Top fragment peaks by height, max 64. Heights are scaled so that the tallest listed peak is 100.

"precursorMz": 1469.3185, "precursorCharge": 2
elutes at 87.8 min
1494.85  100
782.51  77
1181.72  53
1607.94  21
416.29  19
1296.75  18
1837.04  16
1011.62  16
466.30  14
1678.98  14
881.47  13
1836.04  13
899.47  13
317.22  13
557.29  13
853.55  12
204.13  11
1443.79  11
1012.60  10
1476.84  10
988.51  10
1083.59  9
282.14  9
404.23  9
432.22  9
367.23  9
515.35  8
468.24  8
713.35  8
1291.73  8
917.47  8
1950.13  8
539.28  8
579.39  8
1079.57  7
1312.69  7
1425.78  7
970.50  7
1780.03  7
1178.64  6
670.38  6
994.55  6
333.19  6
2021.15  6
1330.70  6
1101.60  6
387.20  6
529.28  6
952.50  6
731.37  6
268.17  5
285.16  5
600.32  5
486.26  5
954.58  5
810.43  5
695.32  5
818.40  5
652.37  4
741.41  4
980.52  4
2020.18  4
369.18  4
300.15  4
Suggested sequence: FGGVAPTTSVALGTALPTDGIGTAPGLVVIGK
ID confidence: very high, 99%
Modified residues: none | Formula: C133H221N33O41 | Theoretical neutral mass: 2936.6223 Da | Share of listed intensity explained: 79% | Bond coverage: 20 of 31 | From protein: IPTL-CTERM protein sorting domain-containing protein (MELA_00855, A0A564ZIL9) | Location: 174-205 | Species: Candidatus Methylomirabilis | Residues the ladder does not order: F1-A5, P17-T18, G20-I21, G22-T23, P25-L27, G31-K32
Annotation:
* 204.13 = y2
* 268.17 = int(VAP)
* 282.14 = int(PTT-H2O)
* 285.16 = int(GGVA)
* 300.15 = int(PTT)
* 317.22 = y3
* 367.23 = int(PGLV)
* 404.23 = a5
* 416.29 = y4
* 432.22 = b5
* 466.30 = int(PGLVV)
* 486.26 = int(PTTSV)
* 515.35 = y5
* 529.28 = b6
* 557.29 = int(PTTSVA)
* 579.39 = int(PGLVVI)
* 731.37 = b8
* 782.51 = y8
* 818.40 = b9
* 853.55 = y9
* 899.47 = b10-H2O
* 917.47 = b10
* 970.50 = b11-H2O
* 988.51 = b11
* 1011.62 = y11
* 1083.59 = b12-H2O
* 1101.60 = b12
* 1181.72 = y13
* 1296.75 = y14
* 1312.69 = b15-H2O
* 1330.70 = b15
* 1425.78 = b16-H2O
* 1443.79 = b16
* 1476.84 = y16-H2O
* 1494.85 = y16
* 1607.94 = y17
* 1678.98 = y18
* 1780.03 = y19
* 1837.04 = y20
* 1950.13 = y21
* 2021.15 = y22

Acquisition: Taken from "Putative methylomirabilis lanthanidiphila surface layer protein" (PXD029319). The sample comes from Candidatus Methylomirabilis lanthanidiphila. Recorded for this sample: material: enriched S-layer patches from bioreactor enrichment culture; medium: nitrite mineral medium with methane; extract: S-layer enrichment (SDS boiling, ultracentrifugation). The proteins were cleaved with trypsin. MS instrument: Q Exactive.